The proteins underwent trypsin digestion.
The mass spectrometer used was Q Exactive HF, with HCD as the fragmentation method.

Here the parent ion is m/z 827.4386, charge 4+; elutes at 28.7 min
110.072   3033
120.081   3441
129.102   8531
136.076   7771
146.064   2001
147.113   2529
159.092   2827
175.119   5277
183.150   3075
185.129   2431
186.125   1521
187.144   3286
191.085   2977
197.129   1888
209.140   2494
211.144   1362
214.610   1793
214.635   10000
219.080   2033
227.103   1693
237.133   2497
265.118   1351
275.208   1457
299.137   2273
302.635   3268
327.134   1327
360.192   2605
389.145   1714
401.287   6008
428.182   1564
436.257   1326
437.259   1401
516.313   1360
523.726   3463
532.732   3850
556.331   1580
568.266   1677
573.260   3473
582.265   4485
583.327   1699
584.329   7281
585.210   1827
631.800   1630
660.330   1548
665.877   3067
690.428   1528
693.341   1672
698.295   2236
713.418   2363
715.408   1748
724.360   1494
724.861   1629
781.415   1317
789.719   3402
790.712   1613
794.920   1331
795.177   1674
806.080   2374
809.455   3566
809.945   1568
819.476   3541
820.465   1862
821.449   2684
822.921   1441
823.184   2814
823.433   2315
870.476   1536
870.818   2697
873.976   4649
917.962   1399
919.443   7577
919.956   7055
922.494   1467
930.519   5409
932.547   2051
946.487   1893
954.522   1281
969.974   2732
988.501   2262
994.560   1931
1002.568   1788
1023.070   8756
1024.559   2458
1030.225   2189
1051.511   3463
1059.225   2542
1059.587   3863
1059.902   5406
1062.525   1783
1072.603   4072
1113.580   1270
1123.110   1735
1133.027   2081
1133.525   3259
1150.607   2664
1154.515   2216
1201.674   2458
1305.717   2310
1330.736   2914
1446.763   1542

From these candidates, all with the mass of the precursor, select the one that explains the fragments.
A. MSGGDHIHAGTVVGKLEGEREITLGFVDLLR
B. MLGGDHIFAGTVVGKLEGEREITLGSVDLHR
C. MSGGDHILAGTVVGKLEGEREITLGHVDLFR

Choice A (MSGGDHIHAGTVVGKLEGEREITLGFVDLLR).

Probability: 99%
Peak identities:
- y1, 175.119
- y3, 401.287
- y4, 516.313
- y7, 819.476
- y8, 932.547
- y14++, 809.455
- y15++, 873.976
- y16++, 930.519
- y17++, 994.560
- y18++, 1023.070
- y19++, 1072.603
- y19+++, 715.408
- y24+++, 870.476
- y29+++, 1030.225
- y30+++, 1059.225
- b2, 219.080
- b6, 585.210
- b7, 698.295
- b11++, 532.732
- b12++, 582.265
- b13++, 631.800
- b15++, 724.360
- b11-H2O++, 523.726
- b12-H2O++, 573.260
- a2, 191.085
- prec-H2O++++, 822.921
- prec-NH3++++, 823.184
- imm. H, 110.072
- imm. F, 120.081
- b15++ 13C, 724.861
- prec-NH3++++ 13C, 823.433
- y24+++ 13C, 870.818